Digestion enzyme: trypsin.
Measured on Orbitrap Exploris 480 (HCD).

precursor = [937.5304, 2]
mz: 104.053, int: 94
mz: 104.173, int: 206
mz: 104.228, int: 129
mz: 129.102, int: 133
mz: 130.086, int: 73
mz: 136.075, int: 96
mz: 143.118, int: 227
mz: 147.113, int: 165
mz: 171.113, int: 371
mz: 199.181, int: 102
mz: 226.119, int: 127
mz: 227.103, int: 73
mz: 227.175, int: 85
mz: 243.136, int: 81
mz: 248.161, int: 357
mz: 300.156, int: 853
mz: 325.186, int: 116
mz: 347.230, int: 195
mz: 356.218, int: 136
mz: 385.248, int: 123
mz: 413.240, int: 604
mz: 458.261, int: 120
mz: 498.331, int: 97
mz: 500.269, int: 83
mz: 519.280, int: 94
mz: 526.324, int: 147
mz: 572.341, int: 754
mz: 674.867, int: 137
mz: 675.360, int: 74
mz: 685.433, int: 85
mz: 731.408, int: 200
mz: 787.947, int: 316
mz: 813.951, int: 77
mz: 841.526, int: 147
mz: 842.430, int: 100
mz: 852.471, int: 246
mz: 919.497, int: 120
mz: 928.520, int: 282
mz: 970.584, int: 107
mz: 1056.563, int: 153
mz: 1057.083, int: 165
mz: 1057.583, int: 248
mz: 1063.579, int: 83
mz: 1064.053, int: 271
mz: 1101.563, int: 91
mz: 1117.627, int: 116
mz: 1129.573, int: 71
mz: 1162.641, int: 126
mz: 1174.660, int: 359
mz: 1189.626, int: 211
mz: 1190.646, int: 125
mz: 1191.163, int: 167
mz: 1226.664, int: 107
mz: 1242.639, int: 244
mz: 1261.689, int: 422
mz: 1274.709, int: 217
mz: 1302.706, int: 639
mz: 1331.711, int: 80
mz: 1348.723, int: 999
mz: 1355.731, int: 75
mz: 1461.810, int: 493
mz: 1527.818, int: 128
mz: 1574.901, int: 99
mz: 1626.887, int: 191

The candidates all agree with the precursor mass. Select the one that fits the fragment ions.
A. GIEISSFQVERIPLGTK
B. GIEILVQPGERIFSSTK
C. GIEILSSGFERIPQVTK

C - GIEILSSGFERIPQVTK. Matches (b and y ions) = 13 for A, 15 for B and 23 for C.

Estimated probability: 90%
Ions assigned: 147.113 (y1) | 248.161 (y2) | 347.230 (y3) | 572.341 (y5) | 841.526 (y7) | 1174.660 (y10) | 1261.689 (y11) | 1348.723 (y12) | 674.867 (y12++) | 1461.810 (y13) | 731.408 (y13++) | 1574.901 (y14) | 787.947 (y14++) | 852.471 (y15++) | 171.113 (b2) | 300.156 (b3) | 413.240 (b4) | 526.324 (b5) | 1189.626 (b11) | 1302.706 (b12) | 1527.818 (b14) | 1626.887 (b15) | 813.951 (b15++) | 129.102 (y1-H2O) | 130.086 (y1-NH3) | 458.261 (y4-NH3) | 143.118 (a2) | 385.248 (a4) | 498.331 (a5) | 1274.709 (a12) | 928.520 (prec-H2O++) | 226.119 (internal PQ) | 243.136 (internal IE) | 325.186 (internal PQV)
Probably co-isolated: LIEYLGETIVNGNPDVK (2+), giving 227.175 (b2) | 356.218 (b3) | 519.280 (b4) | 1056.563 (y10) | 1242.639 (y12)